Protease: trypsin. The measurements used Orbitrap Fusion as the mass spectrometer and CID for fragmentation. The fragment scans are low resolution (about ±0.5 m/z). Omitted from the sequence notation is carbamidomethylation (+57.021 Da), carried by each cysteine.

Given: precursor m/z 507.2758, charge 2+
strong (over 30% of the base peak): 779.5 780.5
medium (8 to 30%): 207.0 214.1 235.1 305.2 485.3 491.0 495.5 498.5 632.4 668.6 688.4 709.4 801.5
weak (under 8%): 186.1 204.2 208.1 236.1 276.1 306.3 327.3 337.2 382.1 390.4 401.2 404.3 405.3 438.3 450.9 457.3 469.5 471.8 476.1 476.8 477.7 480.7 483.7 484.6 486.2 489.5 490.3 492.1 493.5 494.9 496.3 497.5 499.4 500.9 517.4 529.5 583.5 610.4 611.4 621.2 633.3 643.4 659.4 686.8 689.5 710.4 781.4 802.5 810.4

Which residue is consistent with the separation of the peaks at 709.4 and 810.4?
Between the peaks lies a gap of 101.0, matching threonine (T), for which the residue mass is 101.0.

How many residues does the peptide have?
Length: 9 residues.

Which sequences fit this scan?
AYFDLVTGK
Match confidence: near certain, 99%
Next best: n/a

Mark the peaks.
* 204.2 = y2
* 305.2 = y3
* 404.3 = y4
* 517.4 = y5
* 632.4 = y6
* 779.5 = y7
* 235.1 = b2
* 382.1 = b3
* 610.4 = b5
* 709.4 = b6
* 810.4 = b7
* 186.1 = y2-H2O
* 207.0 = a2
* 498.5 = p-H2O 2+
* 405.3 = y4 iso1
* 633.3 = y6 iso1
* 710.4 = b6 iso1
* 780.5 = y7 iso1